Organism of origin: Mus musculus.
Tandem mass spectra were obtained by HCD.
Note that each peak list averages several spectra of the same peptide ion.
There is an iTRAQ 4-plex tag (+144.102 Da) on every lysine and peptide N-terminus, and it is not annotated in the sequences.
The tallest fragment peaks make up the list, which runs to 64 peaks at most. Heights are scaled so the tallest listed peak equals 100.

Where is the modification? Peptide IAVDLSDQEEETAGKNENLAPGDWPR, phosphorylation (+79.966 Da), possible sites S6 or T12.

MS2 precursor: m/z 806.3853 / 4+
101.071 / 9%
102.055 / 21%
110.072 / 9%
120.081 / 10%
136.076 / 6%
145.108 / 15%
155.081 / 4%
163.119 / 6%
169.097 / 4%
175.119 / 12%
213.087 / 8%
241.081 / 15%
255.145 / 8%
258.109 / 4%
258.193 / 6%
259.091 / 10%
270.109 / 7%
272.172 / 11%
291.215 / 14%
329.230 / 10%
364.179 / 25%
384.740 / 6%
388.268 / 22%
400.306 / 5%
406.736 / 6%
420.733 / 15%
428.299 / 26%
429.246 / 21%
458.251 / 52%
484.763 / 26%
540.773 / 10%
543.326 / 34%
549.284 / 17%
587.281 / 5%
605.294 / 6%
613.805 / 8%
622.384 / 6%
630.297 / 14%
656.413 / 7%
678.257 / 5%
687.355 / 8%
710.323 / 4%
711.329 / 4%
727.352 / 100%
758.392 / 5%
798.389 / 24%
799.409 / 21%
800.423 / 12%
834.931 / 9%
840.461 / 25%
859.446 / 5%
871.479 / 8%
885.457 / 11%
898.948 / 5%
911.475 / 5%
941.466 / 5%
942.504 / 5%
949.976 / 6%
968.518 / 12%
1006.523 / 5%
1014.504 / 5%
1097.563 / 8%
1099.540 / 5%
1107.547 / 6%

Answer: S6 (IAVDLS[+79.9663]DQEEETAGKNENLAPGDWPR). Localization to S6 is in line with y(15)^2 at 885.457, y(16)^2 at 949.976 and y(17)^2 at 1014.504; localization to T12 is not.

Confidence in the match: firm, 99%
Annotation: 727.352 is y(6), 458.251 is y(3), 543.326 is b(4), 428.299 is b(3), 364.179 is y(6)^2, 840.461 is b(7)-H3PO4, 798.389 is y(7), 102.055 is imm E, 799.409 is y(13)^2, 241.081 is EE-H2O internal, 145.108 is cleaved tag, 630.297 is y(5), 968.518 is b(8)-H3PO4, 175.119 is y(1), 272.172 is y(2), 885.457 is y(15)^2, 329.230 is b(2), 259.091 is EE internal, 101.071 is imm Q, 834.931 is y(14)^2, 255.145 is y(2)-NH3, 1097.563 is b(9)-H3PO4, 270.109 is PGD internal, 656.413 is b(5), 949.976 is y(16)^2, 1107.547 is b(18)-H3PO4^2, 258.193 is b(1), 1014.504 is y(17)^2, 911.475 is y(8), 941.466 is y(16)-NH3^2, 400.306 is a(3), 155.081 is PG internal, 258.109 is QE internal, 169.097 is AP internal, 710.323 is y(6)-NH3